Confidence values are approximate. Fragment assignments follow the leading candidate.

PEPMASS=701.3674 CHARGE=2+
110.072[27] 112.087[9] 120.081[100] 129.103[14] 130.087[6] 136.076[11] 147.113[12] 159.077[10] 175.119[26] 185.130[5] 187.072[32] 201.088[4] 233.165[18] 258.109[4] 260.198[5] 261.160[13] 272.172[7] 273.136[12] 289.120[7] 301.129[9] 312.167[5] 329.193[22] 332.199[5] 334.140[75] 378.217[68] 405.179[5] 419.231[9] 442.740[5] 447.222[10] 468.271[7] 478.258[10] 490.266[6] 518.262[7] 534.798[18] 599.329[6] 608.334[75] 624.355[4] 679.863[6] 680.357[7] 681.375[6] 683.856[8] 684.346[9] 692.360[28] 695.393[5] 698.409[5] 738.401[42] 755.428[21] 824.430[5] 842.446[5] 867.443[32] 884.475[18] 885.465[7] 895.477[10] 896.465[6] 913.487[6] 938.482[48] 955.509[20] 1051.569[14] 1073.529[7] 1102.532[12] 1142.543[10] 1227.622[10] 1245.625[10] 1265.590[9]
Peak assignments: y1 +R at 175.12; y2 +P at 272.17; y3 +G at 329.19; y7 at 698.41; y8 +G at 755.43; y8²⁺ at 378.22; y9 +E at 884.48; y9²⁺ at 442.74; y10 +A at 955.51; y10²⁺ at 478.26; y11²⁺ +L at 534.80; y12²⁺ +F at 608.33; b2 +GE at 187.07; b3 +F at 334.14; b4 +L at 447.22; b5 +A at 518.26; b13 at 1227.62; y3-NH3 at 312.17; y4-NH3 at 468.27; y6-NH3 at 624.36; y7-NH3 at 681.38; y8-NH3 at 738.40; y9-NH3 at 867.44; y10-NH3 at 938.48; y11-NH3 at 1051.57; y12-H2O²⁺ at 599.33; a2 at 159.08; a4 at 419.23; a5 at 490.27; precursor-H2O²⁺ at 692.36; int LA at 185.13; int AE at 201.09; int FL-CO at 233.17; int AEG at 258.11; int FL at 261.16; int FLA at 332.20; imm. R-NH3 at 112.09; imm. F at 120.08
Best match: GEFLAEGGGVRGPR (confident, 99%)
Modifications: none
Chemical formula: C60H96N20O19
Precursor error: +3.0 ppm
Bonds covered: 9 of 13
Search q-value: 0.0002

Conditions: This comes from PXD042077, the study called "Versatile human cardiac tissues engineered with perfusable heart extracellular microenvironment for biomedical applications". Source organism: Sus scrofa domesticus. Sample details: material: decellularized heart extracellular matrix hydrogel. Protease used: trypsin. The fragmentation method was HCD, and the measurements were made on Q Exactive HF.